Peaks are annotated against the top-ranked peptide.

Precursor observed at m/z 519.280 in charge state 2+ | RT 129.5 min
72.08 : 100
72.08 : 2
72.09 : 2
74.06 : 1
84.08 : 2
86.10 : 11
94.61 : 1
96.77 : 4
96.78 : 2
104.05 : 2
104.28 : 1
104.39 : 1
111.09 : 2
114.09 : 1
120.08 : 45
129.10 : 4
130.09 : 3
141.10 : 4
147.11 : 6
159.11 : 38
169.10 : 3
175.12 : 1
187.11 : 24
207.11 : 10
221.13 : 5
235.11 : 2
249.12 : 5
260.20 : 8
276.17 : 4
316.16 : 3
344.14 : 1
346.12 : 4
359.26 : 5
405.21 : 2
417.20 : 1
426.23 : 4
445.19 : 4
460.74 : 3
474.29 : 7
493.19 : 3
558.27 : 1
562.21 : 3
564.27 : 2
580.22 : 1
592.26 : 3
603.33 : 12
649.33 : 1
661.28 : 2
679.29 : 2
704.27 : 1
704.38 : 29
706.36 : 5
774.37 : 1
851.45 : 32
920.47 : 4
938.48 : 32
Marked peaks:
| m/z | ion |
|---|---|
| 147.11 | y1 +K |
| 260.20 | y2 +L |
| 359.26 | y3 +V |
| 474.29 | y4 +D |
| 603.33 | y5 +E |
| 704.38 | y6 +T |
| 851.45 | y7 +F |
| 426.23 | y7^2 |
| 938.48 | y8 +S |
| 187.11 | b2 +VS |
| 564.27 | b5 +FTE |
| 679.29 | b6 +D |
| 129.10 | y1-H2O |
| 130.09 | y1-NH3 |
| 920.47 | y8-H2O |
| 460.74 | y8-H2O^2 |
| 169.10 | b2-H2O |
| 316.16 | b3-H2O |
| 661.28 | b6-H2O |
| 159.11 | a2 |
| 207.11 | internal SF-CO |
| 221.13 | internal FT-CO |
| 235.11 | internal SF |
| 249.12 | internal FT |
| 344.14 | internal EDV |
| 346.12 | internal TED |
| 445.19 | internal TEDV |
| 493.19 | internal FTED |
| 72.08 | Imm-V |
| 74.06 | Imm-T |
| 84.08 | Imm-K-NH3 |
| 86.10 | Imm-L/I |
| 120.08 | Imm-F |
Proposed sequence: VSFTEDVLK, probability 99%
PTMs: none
Elemental formula: C47H76N10O16
Share of listed intensity explained: 90%
Neutral mass: 1036.545 Da
Stretches of unproven order: none

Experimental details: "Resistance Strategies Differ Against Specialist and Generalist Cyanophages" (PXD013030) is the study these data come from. Experimental condition: organism: Synechococcus; treatment: cyanophage infection. Proteolytic enzyme: trypsin. Spectra were recorded on Q Exactive using HCD fragmentation.